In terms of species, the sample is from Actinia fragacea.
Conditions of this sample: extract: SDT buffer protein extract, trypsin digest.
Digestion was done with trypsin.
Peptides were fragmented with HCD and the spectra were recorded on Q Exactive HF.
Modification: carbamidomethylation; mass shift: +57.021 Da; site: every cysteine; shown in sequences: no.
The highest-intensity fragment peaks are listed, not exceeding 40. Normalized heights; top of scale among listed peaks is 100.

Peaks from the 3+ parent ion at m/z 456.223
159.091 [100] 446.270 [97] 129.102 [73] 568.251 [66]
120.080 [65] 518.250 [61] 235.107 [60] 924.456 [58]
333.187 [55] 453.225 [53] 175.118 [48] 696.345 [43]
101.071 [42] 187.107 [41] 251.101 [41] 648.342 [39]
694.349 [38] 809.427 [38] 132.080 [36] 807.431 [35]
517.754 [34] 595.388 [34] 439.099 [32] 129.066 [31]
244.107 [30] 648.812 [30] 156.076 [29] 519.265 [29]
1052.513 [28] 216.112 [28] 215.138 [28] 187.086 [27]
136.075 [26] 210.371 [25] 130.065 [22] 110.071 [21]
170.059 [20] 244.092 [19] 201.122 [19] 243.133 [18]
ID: AGWQDLKDFMR
How sure: confident, 99%
Modifications: none | Chemical formula: C61H91N17O17S | Explained intensity: 46% | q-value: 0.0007 | Protein match: Serine-arginine protein 55-like (LOC116306158, A0A6P8IXE9) | Position in protein: 123-133
Annotated peaks: a2 101.071, immonium F 120.080, b2 129.066, immonium W 159.091, y1 175.118, internal GW-CO 216.112, internal QD 244.092, internal GW 244.107, y3 453.225, y8-H2O^2 517.754, y8-NH3^2 518.250, y4 568.251, y5 696.345, y6 809.427, y7 924.456, y8 1052.513